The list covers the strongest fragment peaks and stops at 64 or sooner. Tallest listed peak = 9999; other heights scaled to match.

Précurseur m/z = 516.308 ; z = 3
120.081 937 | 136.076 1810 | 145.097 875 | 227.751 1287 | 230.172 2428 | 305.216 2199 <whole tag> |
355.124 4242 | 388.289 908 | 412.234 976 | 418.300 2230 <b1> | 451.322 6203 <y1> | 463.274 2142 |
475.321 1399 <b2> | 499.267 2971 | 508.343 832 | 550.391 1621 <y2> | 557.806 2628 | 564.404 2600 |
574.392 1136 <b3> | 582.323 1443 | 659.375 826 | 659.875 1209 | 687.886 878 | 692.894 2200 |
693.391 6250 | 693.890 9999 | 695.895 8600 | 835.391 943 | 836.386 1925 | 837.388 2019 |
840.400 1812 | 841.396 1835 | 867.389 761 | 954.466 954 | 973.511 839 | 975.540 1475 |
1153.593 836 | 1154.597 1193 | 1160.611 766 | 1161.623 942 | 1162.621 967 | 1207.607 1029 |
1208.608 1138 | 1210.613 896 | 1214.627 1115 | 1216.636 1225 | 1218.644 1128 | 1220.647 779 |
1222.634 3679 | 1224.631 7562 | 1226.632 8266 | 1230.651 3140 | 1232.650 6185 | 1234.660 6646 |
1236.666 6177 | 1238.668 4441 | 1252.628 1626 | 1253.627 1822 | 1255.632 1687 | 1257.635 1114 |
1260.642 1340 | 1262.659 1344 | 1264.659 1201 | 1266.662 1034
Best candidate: (+304.21)-LGVTANDVK(+304.21), carrying a sodium ion in place of a proton (+21.982 Da) at an undetermined site (confidence 40%); alternatively none of these (confidence 60%)
Neutral mass: 1545.902 Da

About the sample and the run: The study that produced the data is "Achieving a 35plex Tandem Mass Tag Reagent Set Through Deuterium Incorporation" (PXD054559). Derived from Homo sapiens. Sample conditions: material: cells. Cleavage enzyme: trypsin. Which fragmentation method? HCD.